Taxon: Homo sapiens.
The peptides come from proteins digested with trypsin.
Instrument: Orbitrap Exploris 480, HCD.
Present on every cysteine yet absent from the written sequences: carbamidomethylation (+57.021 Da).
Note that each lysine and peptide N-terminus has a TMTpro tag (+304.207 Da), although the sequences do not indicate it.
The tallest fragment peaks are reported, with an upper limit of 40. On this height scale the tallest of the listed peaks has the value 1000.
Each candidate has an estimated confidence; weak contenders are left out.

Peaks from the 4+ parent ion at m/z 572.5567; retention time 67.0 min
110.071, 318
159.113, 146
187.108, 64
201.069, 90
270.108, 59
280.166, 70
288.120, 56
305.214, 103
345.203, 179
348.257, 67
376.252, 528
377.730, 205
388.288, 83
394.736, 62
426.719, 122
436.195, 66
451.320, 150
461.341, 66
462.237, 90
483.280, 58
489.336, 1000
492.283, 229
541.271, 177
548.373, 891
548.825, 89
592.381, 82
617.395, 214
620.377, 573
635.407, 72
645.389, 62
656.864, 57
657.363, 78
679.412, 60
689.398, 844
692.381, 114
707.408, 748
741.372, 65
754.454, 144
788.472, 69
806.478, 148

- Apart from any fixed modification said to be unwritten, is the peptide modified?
  Yes. What should be reported: phosphorylation on S14.

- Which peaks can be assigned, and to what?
  451.32 [y(1) +K], 548.37 [y(2) +P], 426.72 [y(4)++ +HS[+79.9663]], 462.24 [y(5)++ +A], 541.27 [y(7)++ +GT], 741.37 [y(11)++], 376.25 [b(1) +A], 489.34 [b(2) +L], 620.38 [b(3) +M], 707.41 [b(4) +S], 806.48 [b(5) +V], 617.40 [y(3)-H3PO4], 754.45 [y(4)-H3PO4], 377.73 [y(4)-H3PO4++], 492.28 [y(7)-H3PO4++], 548.83 [y(8)-H3PO4++], 656.86 [y(10)-H3PO4++], 692.38 [y(11)-H3PO4++], 689.40 [b(4)-H2O], 788.47 [b(5)-H2O], 348.26 [a(1)], 461.34 [a(2)], 592.38 [a(3)], 679.41 [a(4)], 159.11 [int. SV-CO], 187.11 [int. SV], 270.11 [int. ADT-H2O], 288.12 [int. ADT], 110.07 [imm(H)], 305.21 [tag ion], 657.36 [y(10)-H3PO4++ isotope]

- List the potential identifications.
  ALMSVADTLGTAHS[+79.9663]PK (0.99)